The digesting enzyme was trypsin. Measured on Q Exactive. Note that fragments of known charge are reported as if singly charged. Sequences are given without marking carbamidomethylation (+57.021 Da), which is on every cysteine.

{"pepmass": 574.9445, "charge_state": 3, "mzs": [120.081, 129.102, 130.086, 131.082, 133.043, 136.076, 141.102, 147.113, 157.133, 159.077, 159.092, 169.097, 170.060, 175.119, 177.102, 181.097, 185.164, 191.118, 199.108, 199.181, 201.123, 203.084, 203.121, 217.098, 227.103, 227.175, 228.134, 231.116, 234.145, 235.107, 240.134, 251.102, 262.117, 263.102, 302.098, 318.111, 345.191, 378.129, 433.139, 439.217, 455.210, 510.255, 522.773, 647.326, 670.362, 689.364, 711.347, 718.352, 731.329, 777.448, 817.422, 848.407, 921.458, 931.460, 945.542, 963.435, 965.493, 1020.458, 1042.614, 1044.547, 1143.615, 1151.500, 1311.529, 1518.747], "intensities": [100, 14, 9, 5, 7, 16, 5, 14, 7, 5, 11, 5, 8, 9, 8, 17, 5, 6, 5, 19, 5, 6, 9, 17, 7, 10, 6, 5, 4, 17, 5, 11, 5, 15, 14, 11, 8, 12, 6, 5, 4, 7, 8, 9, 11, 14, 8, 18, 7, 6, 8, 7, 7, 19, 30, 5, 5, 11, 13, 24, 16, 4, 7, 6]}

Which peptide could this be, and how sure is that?
FDDAMVLNVAHAYEK
P(correct): 0.99
Other candidates: none in contention

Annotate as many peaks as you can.
* 120.081 = imm F
* 129.102 = y1-H2O
* 130.086 = y1-NH3
* 136.076 = imm Y
* 147.113 = y1
* 203.084 = AM internal
* 203.121 = MV-CO internal
* 228.134 = LN internal
* 231.116 = MV internal
* 235.107 = a2
* 263.102 = b2
* 302.098 = DDA internal
* 318.111 = DAM internal
* 378.129 = b3
* 433.139 = DDAM internal
* 439.217 = y3
* 510.255 = y4
* 522.773 = y9^2
* 718.352 = y6
* 817.422 = y7
* 931.460 = y8
* 1044.547 = y9
* 1143.615 = y10

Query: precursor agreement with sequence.
The theoretical m/z is 574.9434, which gives an error of +2.0 ppm.

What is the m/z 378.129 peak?
What appears at m/z 378.129 is b3, namely the first 3 residues (FDD), charge 1+.